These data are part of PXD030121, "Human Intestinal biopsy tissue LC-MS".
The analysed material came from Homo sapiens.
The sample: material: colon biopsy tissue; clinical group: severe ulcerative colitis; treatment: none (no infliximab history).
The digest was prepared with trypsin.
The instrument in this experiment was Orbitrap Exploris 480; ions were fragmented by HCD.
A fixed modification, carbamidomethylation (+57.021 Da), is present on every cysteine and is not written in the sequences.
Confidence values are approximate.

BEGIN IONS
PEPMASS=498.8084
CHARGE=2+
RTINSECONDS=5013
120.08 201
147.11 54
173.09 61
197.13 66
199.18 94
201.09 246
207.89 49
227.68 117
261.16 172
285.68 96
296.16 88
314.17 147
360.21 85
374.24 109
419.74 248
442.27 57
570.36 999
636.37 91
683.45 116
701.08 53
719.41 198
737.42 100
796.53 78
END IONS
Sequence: EALIPVINK (0.99)
Theoretical neutral mass: 995.6015 Da | Backbone bonds with an ion: 6 of 8 | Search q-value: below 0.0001 | Source protein: Dynamin-1-like protein (DNM1L, O00429) | Protein positions: 2-10 | Taxon: Homo sapiens | Observed mass: 995.602 Da
Fragment annotation:
- y1, 147.11
- y2, 261.16
- y3, 374.24
- y5, 570.36
- y5²⁺, 285.68
- y6, 683.45
- y7, 796.53
- b2, 201.09
- b3, 314.17
- b3-H2O, 296.16
- a2, 173.09
- PV internal, 197.13